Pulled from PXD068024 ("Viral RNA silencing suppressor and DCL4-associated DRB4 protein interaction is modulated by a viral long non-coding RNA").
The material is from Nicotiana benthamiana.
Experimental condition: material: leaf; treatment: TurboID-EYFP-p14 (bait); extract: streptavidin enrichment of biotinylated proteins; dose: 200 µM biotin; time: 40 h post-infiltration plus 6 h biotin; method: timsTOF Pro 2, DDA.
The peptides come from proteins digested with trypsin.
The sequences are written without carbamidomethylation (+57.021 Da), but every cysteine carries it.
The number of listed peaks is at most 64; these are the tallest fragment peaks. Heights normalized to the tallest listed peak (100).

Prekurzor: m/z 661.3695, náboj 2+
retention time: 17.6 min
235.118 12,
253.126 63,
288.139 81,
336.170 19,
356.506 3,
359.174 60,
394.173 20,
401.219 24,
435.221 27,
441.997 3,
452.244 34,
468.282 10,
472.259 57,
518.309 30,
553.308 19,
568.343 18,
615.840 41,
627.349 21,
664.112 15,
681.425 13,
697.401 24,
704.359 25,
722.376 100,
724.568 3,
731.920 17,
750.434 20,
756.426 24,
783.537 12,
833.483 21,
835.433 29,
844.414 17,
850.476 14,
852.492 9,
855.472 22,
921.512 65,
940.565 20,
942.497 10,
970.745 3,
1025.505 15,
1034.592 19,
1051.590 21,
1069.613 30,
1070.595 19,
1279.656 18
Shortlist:
1. GMVLAKPGTITPH 99%
Chemical formula: C59H100N16O16S
Theoretical neutral mass: 1320.7224 Da
Mass error: +1.6 ppm
Explained intensity: 51%
Backbone bonds with an ion: 7 of 12
Neutral mass: 1320.724 Da
Order taken from the database: G1-V3, G8-T9, I10-T11, P12-H13
Peak assignments:
235.118 12 (y2-18),
253.126 63 (y2),
288.139 81 (b3),
336.170 19 (y3-18),
356.506 3 (?),
359.174 60 (?),
394.173 20 (?),
401.219 24 (b4),
435.221 27 (?),
441.997 3 (?),
452.244 34 (?),
468.282 10 (?),
472.259 57 (b5),
518.309 30 (?),
553.308 19 (?),
568.343 18 (?),
615.840 41 (?),
627.349 21 (?),
664.112 15 (?),
681.425 13 (?),
697.401 24 (b7),
704.359 25 (y7-18),
722.376 100 (y7),
724.568 3 (?),
731.920 17 (?),
750.434 20 (?),
756.426 24 (?),
783.537 12 (?),
833.483 21 (?),
835.433 29 (?),
844.414 17 (?),
850.476 14 (y8),
852.492 9 (?),
855.472 22 (b9),
921.512 65 (y9),
940.565 20 (?),
942.497 10 (?),
970.745 3 (?),
1025.505 15 (?),
1034.592 19 (y10),
1051.590 21 (b11-18),
1069.613 30 (b11),
1070.595 19 (?),
1279.656 18 (?)